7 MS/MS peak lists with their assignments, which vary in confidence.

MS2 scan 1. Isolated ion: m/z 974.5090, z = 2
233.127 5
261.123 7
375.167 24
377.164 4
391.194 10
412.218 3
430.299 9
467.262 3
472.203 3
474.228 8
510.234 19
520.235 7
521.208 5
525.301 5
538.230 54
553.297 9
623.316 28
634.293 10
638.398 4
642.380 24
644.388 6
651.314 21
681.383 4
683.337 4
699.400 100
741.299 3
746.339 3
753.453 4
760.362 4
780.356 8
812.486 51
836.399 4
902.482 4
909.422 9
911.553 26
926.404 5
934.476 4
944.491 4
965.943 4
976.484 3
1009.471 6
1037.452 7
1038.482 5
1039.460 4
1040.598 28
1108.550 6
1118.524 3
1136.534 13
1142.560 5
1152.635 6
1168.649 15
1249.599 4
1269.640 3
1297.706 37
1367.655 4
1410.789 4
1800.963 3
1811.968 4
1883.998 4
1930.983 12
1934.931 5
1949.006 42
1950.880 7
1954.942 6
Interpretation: M(+15.99)LNYIEQEVIGPDGLIK - 99%
Precursor neutral mass: 1947.003 Da
Peak identities:
a2 233.127
b2 261.123
b3 375.167
int(LNY) 391.194
y4 430.299
a4 510.234
int(NYIE) 520.235
b4-NH3 521.208
b4 538.230
a5 623.316
b5-NH3 634.293
y6 642.380
b5 651.314
y7-H2O 681.383
y7 699.400
b6 780.356
y8 812.486
y9 911.553
b8 1037.452
y10 1040.598
b9-H2O 1118.524
b9 1136.534
y11 1168.649
b10 1249.599
y12 1297.706
y13 1410.789
y16 1800.963

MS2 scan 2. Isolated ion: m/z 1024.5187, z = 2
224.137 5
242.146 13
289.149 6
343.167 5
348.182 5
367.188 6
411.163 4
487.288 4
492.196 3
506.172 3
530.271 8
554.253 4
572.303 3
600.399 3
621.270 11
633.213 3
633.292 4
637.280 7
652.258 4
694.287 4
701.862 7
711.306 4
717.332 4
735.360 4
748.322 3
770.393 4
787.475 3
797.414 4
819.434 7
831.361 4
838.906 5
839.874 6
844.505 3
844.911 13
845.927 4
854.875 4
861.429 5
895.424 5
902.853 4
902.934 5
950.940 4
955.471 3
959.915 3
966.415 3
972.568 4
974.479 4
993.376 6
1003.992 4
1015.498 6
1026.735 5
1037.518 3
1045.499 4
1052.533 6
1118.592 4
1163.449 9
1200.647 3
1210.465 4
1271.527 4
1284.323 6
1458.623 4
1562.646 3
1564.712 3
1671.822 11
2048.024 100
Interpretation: (-17.03)-QAGGNPWHQFVENNLILK - 90%
Precursor neutral mass: 2047.023 Da
Peak identities:
b5 411.163
y5 600.399
b7 694.287
y13 2+ 819.434
b8 831.361
precursor-H2O 2+ 1015.498
y10-NH3 1200.647
b14 1562.646
precursor 2048.024

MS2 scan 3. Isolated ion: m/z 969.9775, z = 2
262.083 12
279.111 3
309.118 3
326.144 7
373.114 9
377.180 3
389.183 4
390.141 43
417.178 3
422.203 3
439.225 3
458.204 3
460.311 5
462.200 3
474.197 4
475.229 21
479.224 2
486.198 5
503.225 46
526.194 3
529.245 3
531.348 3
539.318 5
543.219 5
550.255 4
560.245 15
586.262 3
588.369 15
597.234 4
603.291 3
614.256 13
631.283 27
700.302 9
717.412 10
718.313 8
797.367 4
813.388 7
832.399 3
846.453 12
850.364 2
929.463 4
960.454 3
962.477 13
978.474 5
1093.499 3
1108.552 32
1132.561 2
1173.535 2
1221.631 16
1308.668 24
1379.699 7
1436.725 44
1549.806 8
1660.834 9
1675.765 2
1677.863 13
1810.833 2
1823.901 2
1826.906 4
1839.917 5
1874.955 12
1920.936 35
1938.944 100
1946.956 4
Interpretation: NM(+15.99)QIGASLFDEEGATIVK - 99%
Precursor neutral mass: 1937.940 Da
Peak identities:
b2 262.083
b3-CH4SO 326.144
b3-NH3 373.114
int(M(+15.99)QI) 389.183
b3 390.141
b4-CH4SO 439.225
y4 460.311
a4 475.229
b4-NH3 486.198
b4 503.225
y5 531.348
b5-NH3 543.219
b5 560.245
y6 588.369
a6 603.291
b6-NH3 614.256
b6 631.283
b7-H2O 700.302
y7 717.412
b7 718.313
b8-H2O 813.388
y8 846.453
b9-H2O 960.454
b9 978.474
b10 1093.499
y10 1108.552
y11 1221.631
y12 1308.668
y13 1379.699
y14 1436.725
y15 1549.806
y16-NH3 1660.834
b16-H2O 1675.765
y16 1677.863
precursor 1938.944

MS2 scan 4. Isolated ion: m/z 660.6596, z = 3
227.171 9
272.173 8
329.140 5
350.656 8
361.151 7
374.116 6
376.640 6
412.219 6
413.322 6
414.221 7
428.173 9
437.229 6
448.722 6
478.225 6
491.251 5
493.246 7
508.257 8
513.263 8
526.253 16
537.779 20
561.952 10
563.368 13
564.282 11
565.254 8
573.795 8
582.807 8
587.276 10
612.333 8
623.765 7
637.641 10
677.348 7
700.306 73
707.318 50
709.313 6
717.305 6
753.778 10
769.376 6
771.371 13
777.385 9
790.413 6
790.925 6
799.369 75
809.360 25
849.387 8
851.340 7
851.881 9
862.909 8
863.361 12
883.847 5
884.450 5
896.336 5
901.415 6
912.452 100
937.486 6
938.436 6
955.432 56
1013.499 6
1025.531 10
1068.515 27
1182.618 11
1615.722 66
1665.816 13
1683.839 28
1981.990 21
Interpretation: YHLGNDVILFTTDGASEK - 90%
Precursor neutral mass: 1978.957 Da
Peak identities:
b6 2+ 350.656
b3 414.221
y9 2+ 478.225
y5 491.251
y10-NH3 2+ 526.253
b6 700.306
y7 707.318
a7 771.371
b7 799.369
b8 912.452
y9 955.432
b9 1025.531
y10 1068.515

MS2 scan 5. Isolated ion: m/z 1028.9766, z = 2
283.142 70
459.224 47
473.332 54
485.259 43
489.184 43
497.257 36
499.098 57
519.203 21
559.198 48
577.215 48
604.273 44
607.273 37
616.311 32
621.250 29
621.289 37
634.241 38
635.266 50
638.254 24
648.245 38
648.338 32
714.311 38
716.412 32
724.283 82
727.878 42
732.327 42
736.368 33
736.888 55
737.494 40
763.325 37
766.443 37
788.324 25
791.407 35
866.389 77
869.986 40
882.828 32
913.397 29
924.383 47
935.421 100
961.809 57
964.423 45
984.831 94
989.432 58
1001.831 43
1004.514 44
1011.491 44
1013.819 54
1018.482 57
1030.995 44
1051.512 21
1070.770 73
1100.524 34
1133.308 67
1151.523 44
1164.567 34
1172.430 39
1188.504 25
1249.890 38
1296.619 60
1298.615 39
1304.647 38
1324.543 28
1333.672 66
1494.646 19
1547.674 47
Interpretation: no reliable match
Precursor neutral mass: 2055.939 Da

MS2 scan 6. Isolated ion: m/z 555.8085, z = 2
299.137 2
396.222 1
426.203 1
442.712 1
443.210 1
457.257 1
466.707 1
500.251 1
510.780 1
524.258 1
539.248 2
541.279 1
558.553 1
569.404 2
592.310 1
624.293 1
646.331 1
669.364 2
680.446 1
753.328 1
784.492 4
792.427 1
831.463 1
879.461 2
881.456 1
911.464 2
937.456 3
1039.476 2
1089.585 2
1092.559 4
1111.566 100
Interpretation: none found
Precursor neutral mass: 1109.602 Da

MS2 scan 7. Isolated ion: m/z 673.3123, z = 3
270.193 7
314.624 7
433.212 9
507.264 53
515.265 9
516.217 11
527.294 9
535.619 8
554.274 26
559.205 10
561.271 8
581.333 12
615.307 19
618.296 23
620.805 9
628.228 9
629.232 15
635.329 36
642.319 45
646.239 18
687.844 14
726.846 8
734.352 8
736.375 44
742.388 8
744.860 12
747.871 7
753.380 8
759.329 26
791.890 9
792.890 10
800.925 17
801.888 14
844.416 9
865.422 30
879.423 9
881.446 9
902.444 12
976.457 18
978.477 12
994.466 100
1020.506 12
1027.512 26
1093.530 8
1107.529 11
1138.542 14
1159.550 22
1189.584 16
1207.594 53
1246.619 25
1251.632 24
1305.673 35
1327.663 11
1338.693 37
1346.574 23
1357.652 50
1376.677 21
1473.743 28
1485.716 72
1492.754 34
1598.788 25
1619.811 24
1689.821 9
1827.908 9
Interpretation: none found
Precursor neutral mass: 2016.915 Da

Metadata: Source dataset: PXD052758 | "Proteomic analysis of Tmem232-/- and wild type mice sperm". The sample was obtained from Mus musculus. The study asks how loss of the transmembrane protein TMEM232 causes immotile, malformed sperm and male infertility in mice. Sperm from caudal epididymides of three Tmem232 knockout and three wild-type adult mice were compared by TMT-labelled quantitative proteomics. The enzyme used for digestion was trypsin. Data were collected on timsTOF Pro. Fragment peaks have been charge-reduced to 1+ wherever their charge could be determined.